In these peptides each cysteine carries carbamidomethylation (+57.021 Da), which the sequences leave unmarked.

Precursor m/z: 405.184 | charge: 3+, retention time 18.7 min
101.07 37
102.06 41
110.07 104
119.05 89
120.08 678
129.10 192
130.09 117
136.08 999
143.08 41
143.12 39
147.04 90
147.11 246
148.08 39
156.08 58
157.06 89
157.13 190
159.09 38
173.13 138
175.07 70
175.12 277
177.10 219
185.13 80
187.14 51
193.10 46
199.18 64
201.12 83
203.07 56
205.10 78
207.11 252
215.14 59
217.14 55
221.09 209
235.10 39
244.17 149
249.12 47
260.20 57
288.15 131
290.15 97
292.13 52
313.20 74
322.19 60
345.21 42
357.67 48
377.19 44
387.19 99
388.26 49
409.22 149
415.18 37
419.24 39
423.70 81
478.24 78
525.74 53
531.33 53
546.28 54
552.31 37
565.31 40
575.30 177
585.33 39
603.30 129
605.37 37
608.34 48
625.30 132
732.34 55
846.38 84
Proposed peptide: YGFNEGHSFR
Conf.: 0.99
Molecular formula: C55H72N16O16
Monoisotopic mass: 1212.5312 Da
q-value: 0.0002
Taxon: Homo sapiens
Residues whose order the peaks leave open: none
Peak identities: imm(Y) at 136.08, imm(F) at 120.08, y1 at 175.12, internal-GF-CO at 177.10, b2 at 221.09, y3 at 409.22, y5 at 603.30, imm(H) at 110.07, y7 at 846.38, y7(2+) at 423.70, internal-GF at 205.10, y2 at 322.19, y6 at 732.34, y4 at 546.28, y9(2+) at 525.74, y6-H2O(2+) at 357.67, a2 at 193.10, imm(E) at 102.06, y7-NH3(2+) at 415.18

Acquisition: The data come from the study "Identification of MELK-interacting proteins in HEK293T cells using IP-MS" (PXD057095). This sample is of Homo sapiens origin. Conditions of this sample: strain: HEK293T; material: cell lysate; extract: anti-FLAG immunoprecipitate, 3×FLAG peptide eluate; time: 48 h after transfection. Proteolytic enzyme: trypsin. Precursors were fragmented using HCD; instrument: Q Exactive HF.